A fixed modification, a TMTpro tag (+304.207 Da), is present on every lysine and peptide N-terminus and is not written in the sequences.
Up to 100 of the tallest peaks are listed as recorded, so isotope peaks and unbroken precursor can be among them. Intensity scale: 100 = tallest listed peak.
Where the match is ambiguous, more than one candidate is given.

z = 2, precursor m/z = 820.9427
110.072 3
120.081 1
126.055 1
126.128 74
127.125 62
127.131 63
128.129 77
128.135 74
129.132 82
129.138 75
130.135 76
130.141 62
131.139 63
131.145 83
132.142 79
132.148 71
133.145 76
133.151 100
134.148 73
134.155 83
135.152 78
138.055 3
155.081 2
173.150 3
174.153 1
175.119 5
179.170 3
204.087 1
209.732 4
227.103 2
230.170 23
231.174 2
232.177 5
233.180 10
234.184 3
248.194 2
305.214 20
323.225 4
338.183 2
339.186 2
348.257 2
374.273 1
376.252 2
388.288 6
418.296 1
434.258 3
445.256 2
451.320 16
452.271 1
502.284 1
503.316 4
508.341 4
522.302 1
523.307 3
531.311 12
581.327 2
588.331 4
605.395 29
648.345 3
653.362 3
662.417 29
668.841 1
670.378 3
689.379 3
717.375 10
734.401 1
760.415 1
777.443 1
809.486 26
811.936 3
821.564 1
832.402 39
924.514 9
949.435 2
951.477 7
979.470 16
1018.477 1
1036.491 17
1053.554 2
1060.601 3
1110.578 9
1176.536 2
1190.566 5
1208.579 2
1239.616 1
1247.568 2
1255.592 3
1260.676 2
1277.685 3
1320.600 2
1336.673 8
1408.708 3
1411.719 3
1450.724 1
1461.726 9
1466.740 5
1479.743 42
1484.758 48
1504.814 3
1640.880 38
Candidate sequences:
1. PEGEDFGPGK: very strong, 99%
Molecular formula: C61[13C]14H115N13[15N]4O23 | Calculated mass: 1639.8703 Da | Precursor error: +0.3 ppm | Share of listed intensity explained: 86% | Bonds covered: 9 of 9 | Protein's organism: Homo sapiens | Observed mass: 1639.871 Da
Interpreted peaks:
mz,ion
120.081,imm(F)
126.128,tag reporter
127.125,tag reporter
127.131,tag reporter
128.129,tag reporter
128.135,tag reporter
129.132,tag reporter
129.138,tag reporter
130.135,tag reporter
130.141,tag reporter
131.139,tag reporter
131.145,tag reporter
132.142,tag reporter
132.148,tag reporter
133.145,tag reporter
133.151,tag reporter
134.148,tag reporter
134.155,tag reporter
135.152,tag reporter
155.081,internal GP
305.214,whole tag
374.273,a1
451.320,y1
503.316,a2
508.341,y2
531.311,b2
588.331,b3
605.395,y3
662.417,y4
689.379,a4
717.375,b4
809.486,y5
811.936,precursor-H2O^2
832.402,b5
924.514,y6
951.477,a6
979.470,b6
1018.477,b7-H2O
1036.491,b7
1053.554,y7
1110.578,y8
1190.566,b9
1239.616,y9
1640.880,precursor

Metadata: Derived from Homo sapiens. Digestion: trypsin. Measurements were performed with Q Exactive HF-X as the instrument. The peak lists were processed by MaxQuant, which moves fragments of known charge to their 1+ m/z.